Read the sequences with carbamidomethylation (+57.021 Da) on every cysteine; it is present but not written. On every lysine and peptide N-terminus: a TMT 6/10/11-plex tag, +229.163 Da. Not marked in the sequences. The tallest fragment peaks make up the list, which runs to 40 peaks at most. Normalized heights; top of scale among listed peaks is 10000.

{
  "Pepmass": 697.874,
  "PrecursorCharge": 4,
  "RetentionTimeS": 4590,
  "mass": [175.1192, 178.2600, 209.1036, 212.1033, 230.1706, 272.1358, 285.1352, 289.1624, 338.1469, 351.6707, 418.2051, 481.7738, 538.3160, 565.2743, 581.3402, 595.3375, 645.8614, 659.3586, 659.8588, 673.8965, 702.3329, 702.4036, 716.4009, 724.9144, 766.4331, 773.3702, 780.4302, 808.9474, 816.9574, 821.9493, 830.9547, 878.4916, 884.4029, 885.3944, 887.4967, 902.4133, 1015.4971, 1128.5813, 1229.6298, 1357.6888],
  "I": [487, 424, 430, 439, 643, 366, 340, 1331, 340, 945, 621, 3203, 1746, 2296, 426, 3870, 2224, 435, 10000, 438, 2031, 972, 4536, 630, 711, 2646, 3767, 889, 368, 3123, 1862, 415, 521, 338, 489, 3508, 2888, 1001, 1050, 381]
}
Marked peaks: [(175.12, "y1 +R"), (289.16, "y2 +N"), (418.21, "y3 +E"), (565.27, "y4 +F"), (702.33, "y5 +H"), (351.67, "y5^2+"), (773.37, "y6 +A"), (902.41, "y7 +E"), (1015.50, "y8 +I"), (1128.58, "y9 +L"), (1229.63, "y10 +T"), (1357.69, "y11 +Q"), (481.77, "b4^2+"), (538.32, "b5^2+ +L"), (595.34, "b6^2+ +N"), (659.86, "b7^2+ +E"), (716.40, "b8^2+ +L"), (780.43, "b9^2+ +Q"), (830.95, "b10^2+ +T"), (887.50, "b11^2+ +L"), (272.14, "y2-17"), (884.40, "y7-18"), (885.39, "y7-17"), (821.95, "b10-18^2+"), (878.49, "b11-18^2+"), (209.10, "internal-AH"), (285.14, "internal-HF"), (338.15, "internal-EAH"), (230.17, "cleaved tag")]
Possible identities: {"MEKDLNELQTLIEAHFENR": "high"}
Chemical formula: C116[13C]8H200N30[15N]2O38S
Calculated mass: 2787.4631 Da
Share of listed intensity explained: 87%
Cleavages seen: 15 of 18
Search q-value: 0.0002
Precursor neutral mass: 2787.467 Da

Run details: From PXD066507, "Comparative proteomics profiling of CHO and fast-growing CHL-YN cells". Sample organism: Cricetulus griseus. Recorded for this sample: tmt channels: CHO-K1-IgG cells, CHL-YN-IgG cells, lung tissue (triplicates); fraction: 12. Proteolysis: trypsin. Acquired on Orbitrap Fusion Lumos with HCD.